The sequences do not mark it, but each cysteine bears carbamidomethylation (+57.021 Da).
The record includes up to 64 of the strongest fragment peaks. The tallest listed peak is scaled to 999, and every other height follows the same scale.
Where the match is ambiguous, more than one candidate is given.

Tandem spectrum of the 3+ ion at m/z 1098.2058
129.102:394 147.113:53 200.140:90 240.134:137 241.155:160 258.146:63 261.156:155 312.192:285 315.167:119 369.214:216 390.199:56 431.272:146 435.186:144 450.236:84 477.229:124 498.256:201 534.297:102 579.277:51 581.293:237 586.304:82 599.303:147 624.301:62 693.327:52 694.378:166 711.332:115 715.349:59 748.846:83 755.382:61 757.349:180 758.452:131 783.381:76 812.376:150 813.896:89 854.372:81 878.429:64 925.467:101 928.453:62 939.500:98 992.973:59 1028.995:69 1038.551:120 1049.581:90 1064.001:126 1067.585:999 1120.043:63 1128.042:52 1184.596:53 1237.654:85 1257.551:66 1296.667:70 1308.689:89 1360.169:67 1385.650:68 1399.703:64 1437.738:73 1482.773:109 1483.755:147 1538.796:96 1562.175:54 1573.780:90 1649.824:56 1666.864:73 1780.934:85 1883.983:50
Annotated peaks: 261.16: y2+, 390.20: y3+, 477.23: y4+, 624.30: y5+, 711.33: y6+, 812.38: y7+, 925.47: y8+, 1038.55: y9+, 1237.65: y11+, 1308.69: y12+, 1437.74: y13+, 1538.80: y14+, 200.14: b2+, 315.17: b3+, 783.38: b7+, 1257.55: b11+, 1385.65: b12+, 693.33: b12++, 757.35: b13++, 813.90: b14++, 928.45: b16++, 992.97: b17++, 1064.00: b19++, 1128.04: b20++, 1184.60: b21++, 1649.82: y15-NH3+, 748.85: b13-NH3++, 1399.70: b25-H2O++, 755.38: a7+
Match: AKDYPAHTEEDKQIQTEAAQLLTSFSEKN [secure]
Elemental formula: C142H222N38O52
Explained intensity: 34%
Source protein: Regulator of microtubule dynamics protein 1 (RMDN1, Q96DB5)
Position in protein: 286-314
Neutral mass: 3291.596 Da

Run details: This sample is of Homo sapiens origin. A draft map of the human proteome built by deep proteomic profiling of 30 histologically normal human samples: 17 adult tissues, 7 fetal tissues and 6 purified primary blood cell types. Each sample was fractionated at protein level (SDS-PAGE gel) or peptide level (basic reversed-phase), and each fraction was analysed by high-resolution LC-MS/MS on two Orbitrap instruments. Tandem mass spectra were obtained by HCD.